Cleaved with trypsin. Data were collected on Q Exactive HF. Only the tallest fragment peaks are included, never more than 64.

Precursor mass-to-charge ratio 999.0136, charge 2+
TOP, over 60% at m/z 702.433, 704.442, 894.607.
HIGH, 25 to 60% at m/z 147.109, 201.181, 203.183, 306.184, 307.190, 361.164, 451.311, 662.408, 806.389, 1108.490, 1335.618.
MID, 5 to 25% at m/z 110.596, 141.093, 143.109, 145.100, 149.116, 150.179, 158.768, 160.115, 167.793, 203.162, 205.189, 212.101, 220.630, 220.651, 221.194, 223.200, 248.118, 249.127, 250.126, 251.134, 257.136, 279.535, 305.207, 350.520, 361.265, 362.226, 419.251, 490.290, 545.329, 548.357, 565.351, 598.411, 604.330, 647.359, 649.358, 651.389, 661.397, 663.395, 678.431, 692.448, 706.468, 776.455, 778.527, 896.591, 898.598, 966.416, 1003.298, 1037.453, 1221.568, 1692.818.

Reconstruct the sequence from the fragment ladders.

The neutral mass calculated from the precursor m/z 999.0136 and charge 2+ is 1996.013 Da.

Beginning at water plus a proton (19.018), read the y ions from the C-terminus:
y1 451.311: +432.293 = K(+304.21)
y2 565.351: +114.040 = N
y3 662.408: +97.057 = P
y4 776.455: +114.047 = N
MH+ exceeds the last y ion by 1220.56, corresponding to residues not identified by this step

Take a proton (1.007) as the start and read the b series from the N-terminus:
b1 362.226: +361.219 = G with the terminal +304.21
b2 419.251: +57.025 = G
b3 490.290: +71.039 = A
b4 604.330: +114.040 = N
b6 806.389: +202.059 = possibly A + M, or D + S (order not shown)
b7 966.416: +160.027 = C(+57.02)
b8 1037.453: +71.037 = A
b9 1108.490: +71.037 = A
b10 1221.568: +113.078 = L/I
b11 1335.618: +114.050 = N
From the last b ion to the whole peptide (MH+, less water): 643.39 = residues not identified by this step

These steps get as far as [iTRAQ8plex]-GGAN<202.059>C[Carbamidomethyl]AALNPNK[iTRAQ8plex], leaving the gaps open. Any L could be I.

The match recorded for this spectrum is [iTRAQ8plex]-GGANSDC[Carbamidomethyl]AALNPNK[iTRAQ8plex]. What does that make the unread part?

Gap 202.059 -> SD (202.059)
Peptide mass: 1996.026 Da (calculated).

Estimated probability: 99%
Peak annotations:
451.311 y1
565.351 y2
662.408 y3
776.455 y4
362.226 b1
419.251 b2
490.290 b3
604.330 b4
806.389 b6
966.416 b7
1037.453 b8
1108.490 b9
1221.568 b10
1335.618 b11
305.207 whole tag